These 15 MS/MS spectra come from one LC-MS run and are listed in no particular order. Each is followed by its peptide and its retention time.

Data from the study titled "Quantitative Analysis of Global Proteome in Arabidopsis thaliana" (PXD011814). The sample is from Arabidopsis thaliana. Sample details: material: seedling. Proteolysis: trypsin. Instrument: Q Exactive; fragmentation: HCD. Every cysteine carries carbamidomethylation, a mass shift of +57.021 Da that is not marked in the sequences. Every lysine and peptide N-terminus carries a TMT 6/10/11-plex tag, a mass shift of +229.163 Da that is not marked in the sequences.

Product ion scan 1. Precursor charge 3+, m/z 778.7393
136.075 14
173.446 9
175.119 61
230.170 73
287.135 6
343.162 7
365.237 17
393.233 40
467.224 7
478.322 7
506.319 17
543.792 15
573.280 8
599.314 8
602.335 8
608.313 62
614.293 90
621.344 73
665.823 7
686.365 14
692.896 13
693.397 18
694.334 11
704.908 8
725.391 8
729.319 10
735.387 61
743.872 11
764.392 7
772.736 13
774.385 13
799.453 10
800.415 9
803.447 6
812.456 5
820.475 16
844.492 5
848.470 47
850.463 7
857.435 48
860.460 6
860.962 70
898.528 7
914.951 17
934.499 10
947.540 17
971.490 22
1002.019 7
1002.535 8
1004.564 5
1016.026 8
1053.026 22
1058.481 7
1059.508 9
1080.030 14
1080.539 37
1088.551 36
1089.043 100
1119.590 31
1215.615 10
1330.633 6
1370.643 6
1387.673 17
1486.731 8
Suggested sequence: YIDNLVGDEKDFYER
Certainty: very high
Peak assignments: 136.075 is Imm-Y, 175.119 is y1, 230.170 is intact tag, 287.135 is y2-NH3, 343.162 is int. IDN, 365.237 is a1, 393.233 is b1, 467.224 is y3, 478.322 is a2, 506.319 is b2, 543.792 is y6^2+, 599.314 is y7-H2O^2+, 602.335 is int. DEK, 608.313 is y7^2+, 614.293 is y4, 621.344 is b3, 665.823 is y8^2+, 694.334 is y9^2+, 729.319 is y5, 735.387 is b4, 743.872 is y10^2+, 772.736 is prec-H2O^3+, 800.415 is y11^2+, 803.447 is b10^2+, 820.475 is a5, 848.470 is b5, 857.435 is y12^2+, 860.962 is b11^2+, 914.951 is y13^2+, 934.499 is b12^2+, 947.540 is b6, 971.490 is y14^2+, 1004.564 is b7, 1016.026 is b13^2+, 1080.539 is b14^2+, 1119.590 is b8, 1215.615 is y7, 1370.643 is y9-NH3, 1387.673 is y9, 1486.731 is y10
Retention time: 29.6 min

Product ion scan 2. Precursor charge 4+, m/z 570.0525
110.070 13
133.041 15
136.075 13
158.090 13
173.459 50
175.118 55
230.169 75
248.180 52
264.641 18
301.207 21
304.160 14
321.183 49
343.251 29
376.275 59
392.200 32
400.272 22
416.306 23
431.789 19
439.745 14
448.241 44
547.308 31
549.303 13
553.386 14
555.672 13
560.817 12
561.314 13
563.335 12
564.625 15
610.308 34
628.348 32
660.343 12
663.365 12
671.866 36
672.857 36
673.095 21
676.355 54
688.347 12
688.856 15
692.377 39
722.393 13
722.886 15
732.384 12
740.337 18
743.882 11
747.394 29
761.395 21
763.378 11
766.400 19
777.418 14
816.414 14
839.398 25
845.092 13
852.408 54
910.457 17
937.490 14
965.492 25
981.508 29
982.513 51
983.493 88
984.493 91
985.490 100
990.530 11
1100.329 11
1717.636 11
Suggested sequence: SMVEASTSDYDKEK
Certainty: very high
Peak assignments: 136.075 is Imm-Y, 230.169 is intact tag, 376.275 is y1, 431.789 is y3^2+, 448.241 is b2, 547.308 is b3, 628.348 is y6^2+, 663.365 is y7-NH3^2+, 671.866 is y7^2+, 676.355 is b4, 722.393 is y8^2+, 747.394 is b5, 816.414 is b6-H2O
Likely also present: AVYECLR (2+, m/z 570.31): 175.118 is y1, 400.272 is b2, 563.335 is b3, 692.377 is b4, 740.337 is y5, 852.408 is b5, 965.492 is b6
Retention time: 19.6 min

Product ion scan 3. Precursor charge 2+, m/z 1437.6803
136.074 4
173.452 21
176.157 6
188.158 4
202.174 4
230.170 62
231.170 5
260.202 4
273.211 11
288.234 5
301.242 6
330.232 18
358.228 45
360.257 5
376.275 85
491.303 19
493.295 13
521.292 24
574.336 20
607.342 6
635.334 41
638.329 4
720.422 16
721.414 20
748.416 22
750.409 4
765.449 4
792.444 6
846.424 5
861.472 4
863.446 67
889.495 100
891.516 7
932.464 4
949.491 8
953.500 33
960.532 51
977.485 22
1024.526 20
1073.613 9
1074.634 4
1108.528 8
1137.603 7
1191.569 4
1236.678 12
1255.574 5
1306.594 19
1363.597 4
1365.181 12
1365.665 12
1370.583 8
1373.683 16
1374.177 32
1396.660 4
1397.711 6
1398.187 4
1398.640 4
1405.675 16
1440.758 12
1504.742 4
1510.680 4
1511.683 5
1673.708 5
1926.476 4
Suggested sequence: QYNLDNMM[Oxidation]DGFYIAPAFM[Oxidation]DK
Certainty: high
Peak assignments: 136.074 is Imm-Y, 230.170 is intact tag, 330.232 is a1, 358.228 is b1, 376.275 is y1, 491.303 is y2, 493.295 is a2, 521.292 is b2, 574.336 is y3-CH4SO, 607.342 is a3, 635.334 is b3, 638.329 is y3, 720.422 is a4, 748.416 is b4, 792.444 is y5-CH4SO, 846.424 is b5-NH3, 863.446 is b5, 889.495 is y6-CH4SO, 949.491 is a6, 953.500 is y6, 960.532 is y7-CH4SO, 977.485 is b6, 1024.526 is y7, 1073.613 is y8-CH4SO, 1108.528 is b7, 1137.603 is y8, 1191.569 is b8-CH4SO, 1236.678 is y9-CH4SO, 1255.574 is b8, 1306.594 is b9-CH4SO, 1370.583 is b9, 1405.675 is prec-CH4SO^2+, 1510.680 is b11-CH4SO, 1511.683 is b11-CH4SO isotope
Retention time: 33.5 min

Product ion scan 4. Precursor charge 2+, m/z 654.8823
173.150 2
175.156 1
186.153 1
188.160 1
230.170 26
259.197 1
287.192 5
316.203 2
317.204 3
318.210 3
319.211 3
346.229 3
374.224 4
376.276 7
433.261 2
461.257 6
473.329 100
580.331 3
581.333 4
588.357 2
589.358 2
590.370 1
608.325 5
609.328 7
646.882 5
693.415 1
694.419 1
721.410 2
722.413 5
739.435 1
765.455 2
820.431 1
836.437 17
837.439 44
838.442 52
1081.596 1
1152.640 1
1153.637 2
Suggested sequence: GSSFLDPK
Certainty: very high
Peak assignments: 230.170 is intact tag, 259.197 is a1, 287.192 is b1, 346.229 is a2, 374.224 is b2, 376.276 is y1, 433.261 is a3, 461.257 is b3, 473.329 is y2, 580.331 is a4, 588.357 is y3, 608.325 is b4, 693.415 is a5, 721.410 is b5, 836.437 is b6
Retention time: 23.1 min

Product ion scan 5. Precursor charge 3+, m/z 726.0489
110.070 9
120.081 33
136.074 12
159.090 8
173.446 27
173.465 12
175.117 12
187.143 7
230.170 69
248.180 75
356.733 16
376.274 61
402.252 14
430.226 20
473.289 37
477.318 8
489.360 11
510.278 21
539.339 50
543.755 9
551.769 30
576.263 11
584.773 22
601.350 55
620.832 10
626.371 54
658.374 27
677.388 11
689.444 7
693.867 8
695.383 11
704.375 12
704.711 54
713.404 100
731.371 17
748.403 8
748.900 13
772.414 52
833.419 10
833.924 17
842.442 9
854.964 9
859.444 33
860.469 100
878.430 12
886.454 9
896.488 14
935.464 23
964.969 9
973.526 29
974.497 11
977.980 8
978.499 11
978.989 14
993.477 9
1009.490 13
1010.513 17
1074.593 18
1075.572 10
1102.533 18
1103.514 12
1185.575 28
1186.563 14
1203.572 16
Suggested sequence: TAAQGNSNETLFSSYK
Certainty: very high
Peak assignments: 120.081 is Imm-F, 136.074 is Imm-Y, 230.170 is intact tag, 376.274 is y1, 402.252 is b2, 473.289 is b3, 539.339 is y2, 601.350 is b4, 626.371 is y3, 658.374 is b5, 693.867 is y10-H2O^2+, 695.383 is y4-H2O, 713.404 is y4, 772.414 is b6, 859.444 is b7, 860.469 is y5, 1074.593 is y7, 1102.533 is b9, 1185.575 is b10-H2O, 1186.563 is b10-NH3, 1203.572 is b10
Retention time: 25.4 min

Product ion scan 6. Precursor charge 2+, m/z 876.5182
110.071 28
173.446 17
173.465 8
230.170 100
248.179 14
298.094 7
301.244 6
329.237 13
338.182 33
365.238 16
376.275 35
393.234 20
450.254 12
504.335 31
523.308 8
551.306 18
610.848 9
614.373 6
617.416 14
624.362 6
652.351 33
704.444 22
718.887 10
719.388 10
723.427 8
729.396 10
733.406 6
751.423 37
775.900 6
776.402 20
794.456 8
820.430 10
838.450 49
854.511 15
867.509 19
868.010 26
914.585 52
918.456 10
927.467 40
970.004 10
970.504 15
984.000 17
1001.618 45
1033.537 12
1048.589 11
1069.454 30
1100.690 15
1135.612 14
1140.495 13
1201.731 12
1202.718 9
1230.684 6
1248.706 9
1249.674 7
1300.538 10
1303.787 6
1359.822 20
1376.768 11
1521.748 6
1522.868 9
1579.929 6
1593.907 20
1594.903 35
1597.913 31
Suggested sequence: YGTTVSPLSIQK
Certainty: very high
Peak assignments: 230.170 is intact tag, 365.238 is a1, 376.275 is y1, 393.234 is b1, 450.254 is b2, 504.335 is y2, 523.308 is a3, 551.306 is b3, 617.416 is y3, 652.351 is b4, 704.444 is y4, 723.427 is a5, 733.406 is b5-H2O, 751.423 is b5, 820.430 is b6-H2O, 838.450 is b6, 867.509 is prec-H2O^2+, 868.010 is prec-NH3^2+, 914.585 is y6, 1001.618 is y7, 1048.589 is b8, 1100.690 is y8, 1135.612 is b9, 1201.731 is y9, 1230.684 is b10-H2O, 1248.706 is b10, 1359.822 is y11, 1376.768 is b11
Retention time: 26.0 min

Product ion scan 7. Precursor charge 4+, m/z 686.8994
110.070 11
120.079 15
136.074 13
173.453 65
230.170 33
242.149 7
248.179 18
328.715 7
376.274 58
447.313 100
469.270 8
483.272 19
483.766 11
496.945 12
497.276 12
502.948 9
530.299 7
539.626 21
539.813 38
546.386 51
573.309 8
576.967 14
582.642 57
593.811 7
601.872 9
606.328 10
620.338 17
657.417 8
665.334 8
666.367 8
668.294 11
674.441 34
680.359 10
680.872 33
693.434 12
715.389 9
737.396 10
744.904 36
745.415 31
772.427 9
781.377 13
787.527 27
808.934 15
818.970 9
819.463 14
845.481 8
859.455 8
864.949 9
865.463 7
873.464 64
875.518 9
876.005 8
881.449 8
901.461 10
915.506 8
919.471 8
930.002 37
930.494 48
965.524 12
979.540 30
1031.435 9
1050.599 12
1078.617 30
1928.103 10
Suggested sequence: DRVDLHLPGQQQELVIQVAK
Certainty: very high
Peak assignments: 110.070 is Imm-H, 230.170 is intact tag, 242.149 is b2-H2O^2+, 376.274 is y1, 447.313 is y2, 483.272 is b6^2+, 496.945 is b11^3+, 497.276 is b11^3+ isotope, 539.626 is b12^3+, 539.813 is b7^2+, 546.386 is y3, 582.642 is b13^3+, 620.338 is b14^3+, 657.417 is y4-NH3, 674.441 is y4, 680.872 is b10^2+, 715.389 is b4, 744.904 is b11^2+, 787.527 is y5, 808.934 is b12^2+, 864.949 is b13-NH3^2+, 873.464 is b13^2+, 930.002 is b14^2+, 965.524 is b6, 979.540 is b15^2+, 1078.617 is b7
Retention time: 28.0 min

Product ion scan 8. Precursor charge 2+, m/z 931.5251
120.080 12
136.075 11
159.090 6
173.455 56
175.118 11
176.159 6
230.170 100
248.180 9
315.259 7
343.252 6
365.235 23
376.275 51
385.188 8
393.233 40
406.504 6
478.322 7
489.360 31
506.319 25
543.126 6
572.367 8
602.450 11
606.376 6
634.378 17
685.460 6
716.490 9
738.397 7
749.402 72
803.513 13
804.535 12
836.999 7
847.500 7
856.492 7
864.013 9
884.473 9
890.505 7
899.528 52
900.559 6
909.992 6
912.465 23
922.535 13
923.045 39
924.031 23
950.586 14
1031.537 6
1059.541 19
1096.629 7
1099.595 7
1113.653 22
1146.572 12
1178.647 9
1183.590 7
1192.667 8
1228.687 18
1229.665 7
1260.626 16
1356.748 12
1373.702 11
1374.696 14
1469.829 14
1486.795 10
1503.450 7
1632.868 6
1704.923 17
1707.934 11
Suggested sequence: YLQDYFSNILK
Certainty: very high
Peak assignments: 120.080 is Imm-F, 136.075 is Imm-Y, 230.170 is intact tag, 365.235 is a1, 376.275 is y1, 393.233 is b1, 478.322 is a2, 489.360 is y2, 506.319 is b2, 602.450 is y3, 606.376 is a3, 634.378 is b3, 716.490 is y4, 749.402 is b4, 803.513 is y5, 884.473 is a5, 912.465 is b5, 922.535 is prec-H2O^2+, 950.586 is y6, 1031.537 is a6, 1059.541 is b6, 1096.629 is y7-NH3, 1113.653 is y7, 1146.572 is b7, 1228.687 is y8, 1260.626 is b8, 1356.748 is y9, 1373.702 is b9, 1374.696 is b9 isotope, 1469.829 is y10, 1486.795 is b10
Retention time: 35.2 min

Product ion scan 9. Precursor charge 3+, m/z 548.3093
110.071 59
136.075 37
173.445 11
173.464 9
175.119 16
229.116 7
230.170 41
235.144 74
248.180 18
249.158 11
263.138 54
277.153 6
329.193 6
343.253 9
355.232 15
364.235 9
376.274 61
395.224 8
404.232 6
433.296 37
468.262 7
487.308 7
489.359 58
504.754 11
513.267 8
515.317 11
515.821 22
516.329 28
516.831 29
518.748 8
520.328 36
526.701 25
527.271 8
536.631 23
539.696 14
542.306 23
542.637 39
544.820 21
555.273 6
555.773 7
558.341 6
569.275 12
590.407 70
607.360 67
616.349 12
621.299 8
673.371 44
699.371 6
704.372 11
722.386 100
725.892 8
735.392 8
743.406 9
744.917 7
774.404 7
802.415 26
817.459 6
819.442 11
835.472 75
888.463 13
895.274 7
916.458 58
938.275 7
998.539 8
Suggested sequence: LSQDENHTIK
Certainty: very high
Peak assignments: 110.071 is Imm-H, 230.170 is intact tag, 343.253 is b1, 355.232 is y4-H2O^2+, 364.235 is y4^2+, 376.274 is y1, 489.359 is y2, 518.748 is b7-NH3^2+, 542.306 is prec-H2O^3+, 542.637 is prec-NH3^3+, 558.341 is b3, 569.275 is b8-NH3^2+, 590.407 is y3, 673.371 is b4, 802.415 is b5, 888.463 is a6, 916.458 is b6
Retention time: 16.1 min

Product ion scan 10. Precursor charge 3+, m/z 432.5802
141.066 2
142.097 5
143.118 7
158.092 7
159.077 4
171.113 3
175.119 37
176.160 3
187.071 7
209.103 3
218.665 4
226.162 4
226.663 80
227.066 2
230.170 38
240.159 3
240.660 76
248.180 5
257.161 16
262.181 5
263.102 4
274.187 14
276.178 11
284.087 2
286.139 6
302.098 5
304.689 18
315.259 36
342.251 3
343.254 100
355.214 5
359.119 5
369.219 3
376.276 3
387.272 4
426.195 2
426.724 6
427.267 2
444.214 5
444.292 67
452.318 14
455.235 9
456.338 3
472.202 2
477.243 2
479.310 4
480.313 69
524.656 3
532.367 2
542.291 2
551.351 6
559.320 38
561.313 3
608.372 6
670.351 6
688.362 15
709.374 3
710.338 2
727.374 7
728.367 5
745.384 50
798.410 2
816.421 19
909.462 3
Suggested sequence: IHAGEDGIVR
Certainty: very high
Peak assignments: 143.118 is int. GI-CO, 158.092 is y1-NH3, 159.077 is int. GE-CO, 171.113 is int. GI, 175.119 is y1, 187.071 is int. GE, 209.103 is int. HA, 230.170 is intact tag, 240.660 is b2^2+, 257.161 is y2-NH3, 274.187 is y2, 276.178 is b3^2+, 284.087 is int. GED-H2O, 286.139 is int. DGI, 302.098 is int. GED, 304.689 is b4^2+, 315.259 is a1, 343.254 is b1, 359.119 is int. GEDG, 387.272 is y3, 426.724 is b6^2+, 427.267 is y4-NH3, 444.292 is y4, 452.318 is a2, 455.235 is b7^2+, 477.243 is y9^2+, 480.313 is b2, 542.291 is y5-NH3, 551.351 is b3, 559.320 is y5, 561.313 is b9^2+, 608.372 is b4, 670.351 is y6-H2O, 688.362 is y6, 727.374 is y7-H2O, 745.384 is y7, 798.410 is y8-H2O, 816.421 is y8, 909.462 is b7
Retention time: 15.8 min

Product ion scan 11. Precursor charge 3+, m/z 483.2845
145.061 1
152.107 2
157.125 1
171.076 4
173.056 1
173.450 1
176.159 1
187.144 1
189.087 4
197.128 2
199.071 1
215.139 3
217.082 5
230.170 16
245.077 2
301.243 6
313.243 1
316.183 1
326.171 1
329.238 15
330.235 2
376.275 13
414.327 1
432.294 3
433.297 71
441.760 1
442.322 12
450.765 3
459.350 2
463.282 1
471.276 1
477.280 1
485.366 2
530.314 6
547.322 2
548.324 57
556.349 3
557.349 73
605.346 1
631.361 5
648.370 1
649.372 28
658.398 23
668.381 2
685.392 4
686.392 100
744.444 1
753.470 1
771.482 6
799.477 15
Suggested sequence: VLDELTDGK
Certainty: very high
Peak assignments: 145.061 is int. DG-CO, 173.056 is int. DG, 187.144 is int. LT-CO, 189.087 is int. TD-CO, 197.128 is int. LT-H2O, 199.071 is int. TD-H2O, 215.139 is int. LT, 217.082 is int. TD, 230.170 is intact tag, 245.077 is int. DE, 301.243 is a1, 316.183 is y4-H2O^2+, 329.238 is b1, 376.275 is y1, 414.327 is a2, 433.297 is y2, 442.322 is b2, 477.280 is prec-H2O^3+, 530.314 is y3-H2O, 548.324 is y3, 557.349 is b3, 631.361 is y4-H2O, 649.372 is y4, 658.398 is a4, 668.381 is b4-H2O, 686.392 is b4, 744.444 is y5-H2O, 771.482 is a5, 799.477 is b5
Retention time: 28.3 min

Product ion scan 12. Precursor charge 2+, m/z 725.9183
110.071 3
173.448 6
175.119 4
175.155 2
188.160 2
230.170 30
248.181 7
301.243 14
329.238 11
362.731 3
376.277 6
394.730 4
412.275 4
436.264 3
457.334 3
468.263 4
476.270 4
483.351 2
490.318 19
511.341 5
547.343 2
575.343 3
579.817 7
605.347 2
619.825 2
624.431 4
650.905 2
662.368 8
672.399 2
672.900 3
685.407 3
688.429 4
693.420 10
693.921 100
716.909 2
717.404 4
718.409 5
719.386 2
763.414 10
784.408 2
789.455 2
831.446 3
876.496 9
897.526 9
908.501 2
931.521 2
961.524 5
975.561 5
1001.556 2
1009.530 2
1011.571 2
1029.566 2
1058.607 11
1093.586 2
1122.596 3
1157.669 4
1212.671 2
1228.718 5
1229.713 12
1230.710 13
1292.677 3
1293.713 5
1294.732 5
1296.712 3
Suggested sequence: VM[Oxidation]VITGDNK
Certainty: very high
Peak assignments: 230.170 is intact tag, 301.243 is a1, 329.238 is b1, 376.277 is y1, 412.275 is b2-CH4SO, 476.270 is b2, 490.318 is y2, 511.341 is b3-CH4SO, 547.343 is a3, 575.343 is b3, 605.347 is y3, 624.431 is b4-CH4SO, 662.368 is y4, 688.429 is b4, 693.921 is prec-CH4SO^2+, 716.909 is prec-H2O^2+, 717.404 is prec-NH3^2+, 763.414 is y5, 876.496 is y6, 897.526 is b7-CH4SO, 961.524 is b7, 975.561 is y7, 1011.571 is b8-CH4SO, 1058.607 is y8-CH4SO, 1122.596 is y8
Retention time: 20.2 min

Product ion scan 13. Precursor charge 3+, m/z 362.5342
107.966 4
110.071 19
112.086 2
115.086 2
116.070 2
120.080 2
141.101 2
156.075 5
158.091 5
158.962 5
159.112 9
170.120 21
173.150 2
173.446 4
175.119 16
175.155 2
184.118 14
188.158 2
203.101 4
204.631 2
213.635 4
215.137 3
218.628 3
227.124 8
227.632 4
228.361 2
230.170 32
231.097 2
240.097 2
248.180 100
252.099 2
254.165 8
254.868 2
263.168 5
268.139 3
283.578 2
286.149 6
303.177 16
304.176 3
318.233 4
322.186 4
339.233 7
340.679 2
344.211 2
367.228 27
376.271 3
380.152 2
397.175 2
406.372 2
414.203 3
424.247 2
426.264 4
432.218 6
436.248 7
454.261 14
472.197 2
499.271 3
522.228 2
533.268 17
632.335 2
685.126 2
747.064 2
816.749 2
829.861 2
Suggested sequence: HSVTEQR
Certainty: very high
Peak assignments: 110.071 is Imm-H, 112.086 is Imm-R-NH3, 158.091 is y1-NH3, 175.119 is y1, 184.118 is b1^2+, 218.628 is b2-H2O^2+, 227.632 is b2^2+, 230.170 is intact tag, 286.149 is y2-NH3, 303.177 is y2, 339.233 is a1, 367.228 is b1, 426.264 is a2, 432.218 is y3, 436.248 is b2-H2O, 454.261 is b2, 533.268 is y4, 632.335 is y5
Retention time: 7.3 min

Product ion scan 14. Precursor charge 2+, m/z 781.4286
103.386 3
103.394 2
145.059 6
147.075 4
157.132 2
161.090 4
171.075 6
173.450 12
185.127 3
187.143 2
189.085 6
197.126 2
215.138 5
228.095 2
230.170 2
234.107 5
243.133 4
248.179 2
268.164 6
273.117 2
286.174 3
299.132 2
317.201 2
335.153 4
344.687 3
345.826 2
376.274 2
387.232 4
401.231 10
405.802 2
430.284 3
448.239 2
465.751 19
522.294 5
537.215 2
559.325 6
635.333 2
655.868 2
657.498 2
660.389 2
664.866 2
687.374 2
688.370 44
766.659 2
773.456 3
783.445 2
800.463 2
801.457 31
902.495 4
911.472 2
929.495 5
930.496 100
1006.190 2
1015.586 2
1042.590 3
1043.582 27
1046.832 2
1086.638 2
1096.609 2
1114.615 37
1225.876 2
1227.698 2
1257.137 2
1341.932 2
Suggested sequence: SLEEIELALTSGA
Certainty: very high
Peak assignments: 145.059 is int. SG, 147.075 is y2, 157.132 is int. LA-CO, 161.090 is int. TS-CO, 171.075 is int. TS-H2O, 185.127 is int. LA, 187.143 is int. LT-CO, 189.085 is int. TS, 197.126 is int. LT-H2O, 215.138 is int. LT, 230.170 is intact tag, 234.107 is y3, 243.133 is int. LE, 268.164 is int. ALT-H2O, 286.174 is int. ALT, 317.201 is b1, 335.153 is y4, 430.284 is b2, 448.239 is y5, 559.325 is b3, 688.370 is b4, 773.456 is a5, 783.445 is b5-H2O, 801.457 is b5, 902.495 is a6, 930.496 is b6, 1015.586 is a7, 1043.582 is b7, 1096.609 is b8-H2O, 1114.615 is b8, 1227.698 is b9
Retention time: 37.3 min

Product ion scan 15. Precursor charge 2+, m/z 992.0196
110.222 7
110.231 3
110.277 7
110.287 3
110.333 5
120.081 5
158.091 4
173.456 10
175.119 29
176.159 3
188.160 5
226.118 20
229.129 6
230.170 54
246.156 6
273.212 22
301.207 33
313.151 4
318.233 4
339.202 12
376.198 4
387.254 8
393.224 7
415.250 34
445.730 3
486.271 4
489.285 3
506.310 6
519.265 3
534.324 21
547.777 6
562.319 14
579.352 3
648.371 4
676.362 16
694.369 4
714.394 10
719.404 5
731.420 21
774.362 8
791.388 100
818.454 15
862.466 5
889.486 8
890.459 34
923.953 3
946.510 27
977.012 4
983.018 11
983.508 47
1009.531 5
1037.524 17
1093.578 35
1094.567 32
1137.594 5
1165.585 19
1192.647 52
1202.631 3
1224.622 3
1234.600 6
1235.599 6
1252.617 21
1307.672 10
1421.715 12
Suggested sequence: ANFNDVFGASPQLFAR
Certainty: very high
Peak assignments: 120.081 is Imm-F, 158.091 is y1-NH3, 175.119 is y1, 226.118 is int. PQ, 229.129 is y2-NH3, 230.170 is intact tag, 246.156 is y2, 273.212 is a1, 301.207 is b1, 313.151 is int. SPQ, 339.202 is int. PQL, 376.198 is y3-NH3, 387.254 is a2, 393.224 is y3, 415.250 is b2, 486.271 is int. PQLF, 489.285 is y4-NH3, 506.310 is y4, 534.324 is a3, 562.319 is b3, 648.371 is a4, 676.362 is b4, 714.394 is y6-NH3, 731.420 is y6, 774.362 is b5-NH3, 791.388 is b5, 818.454 is y7, 862.466 is a6, 889.486 is y8, 890.459 is b6, 946.510 is y9, 983.018 is prec-H2O^2+, 983.508 is prec-NH3^2+, 1009.531 is a7, 1037.524 is b7, 1093.578 is y10, 1137.594 is a9, 1165.585 is b9, 1192.647 is y11, 1224.622 is a10, 1234.600 is b10-H2O, 1235.599 is b10-NH3, 1252.617 is b10, 1307.672 is y12, 1421.715 is y13
Retention time: 33.0 min